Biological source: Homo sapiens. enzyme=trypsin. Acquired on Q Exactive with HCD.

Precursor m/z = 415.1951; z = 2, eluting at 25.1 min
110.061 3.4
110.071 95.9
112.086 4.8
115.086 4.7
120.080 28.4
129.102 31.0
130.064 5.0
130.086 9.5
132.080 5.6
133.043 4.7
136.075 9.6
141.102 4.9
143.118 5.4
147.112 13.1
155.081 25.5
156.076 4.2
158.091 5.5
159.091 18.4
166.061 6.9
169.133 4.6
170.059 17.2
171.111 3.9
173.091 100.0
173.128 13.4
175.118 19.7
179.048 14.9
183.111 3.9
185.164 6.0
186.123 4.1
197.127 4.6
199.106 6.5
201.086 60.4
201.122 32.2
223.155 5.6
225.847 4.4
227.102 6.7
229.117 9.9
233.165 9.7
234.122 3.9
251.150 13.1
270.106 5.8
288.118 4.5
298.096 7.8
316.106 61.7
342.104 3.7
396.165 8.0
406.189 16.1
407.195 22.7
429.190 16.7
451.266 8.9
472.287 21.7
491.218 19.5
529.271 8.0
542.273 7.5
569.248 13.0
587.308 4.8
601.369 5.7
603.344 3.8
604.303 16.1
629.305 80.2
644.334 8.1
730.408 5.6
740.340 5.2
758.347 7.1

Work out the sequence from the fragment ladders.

The precursor ion (m/z 415.1951, charge 2+) has a neutral mass of 828.376 Da.

The y ions, taken from the C-terminus, build up from water plus a proton (19.018):
y1 179.048: +160.030 = C(+57.02)
y2 316.106: +137.058 = H
y3 429.190: +113.084 = L/I
y4 542.273: +113.083 = L/I
y5 629.305: +87.032 = S
y6 758.347: +129.042 = E
How far from the last y ion to MH+? 71.04 = A

b series | from N-terminus | start H+ (1.007):
b2 201.086: +200.079 = a gap consistent with A + E
b3 288.118: +87.032 = S

It matches AESLIHC[Carbamidomethyl], which is 828.380 Da by calculation. The steps do not tell L from I, so the letters chosen there are not shown by the ladders.

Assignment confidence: high, 99%
Identified fragments:
| m/z | ion |
|---|---|
| 110.071 | H immonium |
| 133.043 | C(cam) immonium |
| 173.091 | a(2)+ |
| 173.128 | SL-CO internal |
| 179.048 | y(1)+ |
| 183.111 | SL-H2O internal |
| 201.086 | b(2)+ |
| 201.122 | SL internal |
| 223.155 | IH-CO internal |
| 251.150 | IH internal |
| 270.106 | b(3)-H2O+ |
| 288.118 | b(3)+ |
| 298.096 | y(2)-H2O+ |
| 316.106 | y(2)+ |
| 406.189 | prec-H2O++ |
| 429.190 | y(3)+ |
| 451.266 | SLIH internal |
| 542.273 | y(4)+ |
| 629.305 | y(5)+ |
| 740.340 | y(6)-H2O+ |
| 758.347 | y(6)+ |